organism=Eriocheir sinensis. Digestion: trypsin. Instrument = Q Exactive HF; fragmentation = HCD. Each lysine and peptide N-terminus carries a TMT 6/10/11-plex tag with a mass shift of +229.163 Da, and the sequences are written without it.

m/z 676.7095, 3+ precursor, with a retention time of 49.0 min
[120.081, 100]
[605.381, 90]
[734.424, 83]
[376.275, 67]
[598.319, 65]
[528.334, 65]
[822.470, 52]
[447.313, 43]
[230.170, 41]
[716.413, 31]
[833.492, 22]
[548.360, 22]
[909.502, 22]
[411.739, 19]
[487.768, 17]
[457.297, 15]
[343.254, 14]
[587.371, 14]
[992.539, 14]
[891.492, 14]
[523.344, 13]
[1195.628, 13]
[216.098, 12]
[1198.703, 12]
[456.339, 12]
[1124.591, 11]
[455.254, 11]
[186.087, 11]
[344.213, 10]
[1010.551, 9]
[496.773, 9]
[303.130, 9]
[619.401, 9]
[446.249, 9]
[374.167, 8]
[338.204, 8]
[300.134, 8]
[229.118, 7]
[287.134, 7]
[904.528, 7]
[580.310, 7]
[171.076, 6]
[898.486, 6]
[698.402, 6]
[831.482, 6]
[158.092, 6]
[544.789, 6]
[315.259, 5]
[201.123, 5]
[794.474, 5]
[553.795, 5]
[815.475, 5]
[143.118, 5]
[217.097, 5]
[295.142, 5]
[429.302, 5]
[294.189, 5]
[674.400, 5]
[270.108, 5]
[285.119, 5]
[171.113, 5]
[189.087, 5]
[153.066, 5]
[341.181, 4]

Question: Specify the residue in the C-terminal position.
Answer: K, that is, lysine.

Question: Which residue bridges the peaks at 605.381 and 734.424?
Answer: The difference is 129.043, which corresponds to glutamate (E), residue mass 129.043.

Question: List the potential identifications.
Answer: NLAFFSTNAVEGTAK 0.99

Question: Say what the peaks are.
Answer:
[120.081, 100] [imm(F)]
[605.381, 90] [y4]
[734.424, 83] [y5]
[376.275, 67] [y1]
[598.319, 65] [unknown]
[528.334, 65] [b3]
[822.470, 52] [b5]
[447.313, 43] [y2]
[230.170, 41] [whole tag]
[716.413, 31] [y5-18]
[833.492, 22] [y6]
[548.360, 22] [y3]
[909.502, 22] [b6]
[411.739, 19] [unknown]
[487.768, 17] [unknown]
[457.297, 15] [b2]
[343.254, 14] [unknown]
[587.371, 14] [y4-18]
[992.539, 14] [b7-18]
[891.492, 14] [b6-18]
[523.344, 13] [unknown]
[1195.628, 13] [b9]
[216.098, 12] [internal TN]
[1198.703, 12] [unknown]
[456.339, 12] [unknown]
[1124.591, 11] [b8]
[455.254, 11] [unknown]
[186.087, 11] [internal NA]
[344.213, 10] [b1]
[1010.551, 9] [b7]
[496.773, 9] [unknown]
[303.130, 9] [internal STN]
[619.401, 9] [unknown]
[446.249, 9] [unknown]
[374.167, 8] [internal STNA]
[338.204, 8] [unknown]
[300.134, 8] [unknown]
[229.118, 7] [internal VE]
[287.134, 7] [internal TNA]
[904.528, 7] [y7]
[580.310, 7] [unknown]
[171.076, 6] [internal ST-18]
[898.486, 6] [unknown]
[698.402, 6] [unknown]
[831.482, 6] [unknown]
[158.092, 6] [internal NA-28]
[544.789, 6] [unknown]
[315.259, 5] [unknown]
[201.123, 5] [internal VE-28]
[794.474, 5] [a5]
[553.795, 5] [unknown]
[815.475, 5] [y6-18]
[143.118, 5] [internal AV-28]
[217.097, 5] [unknown]
[295.142, 5] [internal FF]
[429.302, 5] [a2]
[294.189, 5] [y4-18(2+)]
[674.400, 5] [unknown]
[270.108, 5] [unknown]
[285.119, 5] [internal STN-18]
[171.113, 5] [internal AV]
[189.087, 5] [internal ST]
[153.066, 5] [unknown]
[341.181, 4] [unknown]